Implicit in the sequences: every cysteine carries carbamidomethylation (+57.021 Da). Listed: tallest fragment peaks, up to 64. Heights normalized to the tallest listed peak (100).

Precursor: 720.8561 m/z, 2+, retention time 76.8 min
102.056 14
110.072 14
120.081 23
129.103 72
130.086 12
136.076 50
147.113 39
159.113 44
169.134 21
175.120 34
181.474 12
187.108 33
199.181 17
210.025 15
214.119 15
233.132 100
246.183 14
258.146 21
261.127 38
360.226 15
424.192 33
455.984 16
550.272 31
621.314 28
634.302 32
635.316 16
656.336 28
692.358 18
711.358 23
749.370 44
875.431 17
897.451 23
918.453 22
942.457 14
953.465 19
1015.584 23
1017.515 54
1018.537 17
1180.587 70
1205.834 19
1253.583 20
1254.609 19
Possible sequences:
#1 M[Oxidation]IYVDNSEINVK [0.99]
Modified residues: oxidation on M1; Chemical formula: C62H101N15O22S; Calculated monoisotopic mass: 1439.6966 Da; Precursor error: +0.7 ppm; Matched intensity: 45%; Backbone bonds with an ion: 6 of 11; Source protein: Transcriptional regulatory protein UME1 (UME1, Q03010); Residues: 133-144; Protein's organism: Saccharomyces cerevisiae; Stretches of unproven order: M1-I2, D5-I9
Labelled peaks:
102.056 14 Imm-E
110.072 14 none
120.081 23 none
129.103 72 y1-H2O
130.086 12 y1-NH3
136.076 50 Imm-Y
147.113 39 y1
159.113 44 none
169.134 21 none
175.120 34 none
181.474 12 none
187.108 33 none
199.181 17 none
210.025 15 none
214.119 15 none
233.132 100 a2
246.183 14 y2
258.146 21 none
261.127 38 b2
360.226 15 y3
424.192 33 b3
455.984 16 none
550.272 31 none
621.314 28 none
634.302 32 none
635.316 16 none
656.336 28 none
692.358 18 none
711.358 23 none
749.370 44 none
875.431 17 none
897.451 23 none
918.453 22 y8
942.457 14 none
953.465 19 none
1015.584 23 none
1017.515 54 y9
1018.537 17 none
1180.587 70 y10
1205.834 19 none
1253.583 20 none
1254.609 19 none

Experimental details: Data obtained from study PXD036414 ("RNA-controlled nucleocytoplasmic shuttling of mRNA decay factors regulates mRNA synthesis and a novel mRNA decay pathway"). This sample is of Saccharomyces cerevisiae origin. Experimental condition: treatment: anti-FLAG pull-down (bait Xrn1-FLAG); extract: SDS-PAGE in-gel tryptic digest. Digestion enzyme: trypsin. Data were collected with HCD fragmentation on Q Exactive.